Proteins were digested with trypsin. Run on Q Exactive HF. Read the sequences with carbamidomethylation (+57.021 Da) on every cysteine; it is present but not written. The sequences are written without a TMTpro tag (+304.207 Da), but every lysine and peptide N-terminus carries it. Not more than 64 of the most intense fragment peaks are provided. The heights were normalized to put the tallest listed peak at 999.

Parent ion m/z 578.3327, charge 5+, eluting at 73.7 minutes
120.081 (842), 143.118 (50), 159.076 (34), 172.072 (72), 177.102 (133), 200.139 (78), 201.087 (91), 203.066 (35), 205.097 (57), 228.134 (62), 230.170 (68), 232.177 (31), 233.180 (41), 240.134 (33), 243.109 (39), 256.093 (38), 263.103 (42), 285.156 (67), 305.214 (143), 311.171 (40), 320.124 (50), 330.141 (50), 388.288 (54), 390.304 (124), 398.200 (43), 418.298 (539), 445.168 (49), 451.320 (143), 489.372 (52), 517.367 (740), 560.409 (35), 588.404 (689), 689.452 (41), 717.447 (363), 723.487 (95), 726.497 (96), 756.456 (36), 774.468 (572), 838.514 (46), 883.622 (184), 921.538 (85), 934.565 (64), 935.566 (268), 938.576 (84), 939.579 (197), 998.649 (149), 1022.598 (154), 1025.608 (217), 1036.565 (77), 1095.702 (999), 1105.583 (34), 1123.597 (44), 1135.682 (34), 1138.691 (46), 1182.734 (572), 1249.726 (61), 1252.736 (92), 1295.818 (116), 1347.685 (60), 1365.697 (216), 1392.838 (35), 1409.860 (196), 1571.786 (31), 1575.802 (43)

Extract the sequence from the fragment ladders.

The precursor ion (m/z 578.3327, charge 5+) has a neutral mass of 2886.627 Da.

Start at 19.018 (water plus a proton) and follow the y series from the C-terminus:
y1 451.320: +432.302 = K(+304.21)
y2 883.622: +432.302 = K(+304.21)
y3 998.649: +115.027 = D
y4 1095.702: +97.053 = P
y5 1182.734: +87.032 = S
y6 1295.818: +113.084 = L/I
y7 1409.860: +114.042 = N
Between the last y ion and the whole peptide (MH+): 1477.77 = a stretch that the mass alone does not identify

b-ion series, N-terminus onward, starting at 1.007 (a proton):
b1 418.298: +417.291 = L/I with the terminal +304.21
b2 517.367: +99.069 = V
b3 588.404: +71.037 = A
b4 717.447: +129.043 = E
b5 774.468: +57.021 = G
b6 921.538: +147.070 = F
b7 1036.565: +115.027 = D
b8 1123.597: +87.032 = S
b? 1365.697: +242.100 = tentatively N + Q, order unknown

Between the cleavages of b 1365.697 and y 1409.860, by the precursor mass: 113.08 = L/I

These singly charged ions give only part of the sequence: LVAEGFDS(242.100 Da)LNLSPDKK. Leu and Ile weigh the same, so both are written L.

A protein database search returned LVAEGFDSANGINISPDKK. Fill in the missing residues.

- ANG: calculated 242.102, observed 242.100
Calculated mass 2886.627 Da; observed 2886.627 Da.

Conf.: near certain
Peak identities:
120.081 → immonium F
159.076 → SA internal
172.072 → NG internal
177.102 → GF-CO internal
200.139 → IN-CO internal
201.087 → AE internal
203.066 → DS internal
205.097 → GF internal
228.134 → IN internal
243.109 → ANG internal
263.103 → FD internal
285.156 → NGI internal
305.214 → whole tag
320.124 → GFD internal
330.141 → SANG internal
390.304 → a1
418.298 → b1
451.320 → y1
489.372 → a2
517.367 → b2
560.409 → a3
588.404 → b3
689.452 → a4
717.447 → b4
756.456 → b5-H2O
774.468 → b5
883.622 → y2
921.538 → b6
998.649 → y3
1036.565 → b7
1095.702 → y4
1105.583 → b8-H2O
1123.597 → b8
1182.734 → y5
1295.818 → y6
1347.685 → b11-H2O
1365.697 → b11
1392.838 → y7-NH3
1409.860 → y7
1575.802 → b13-NH3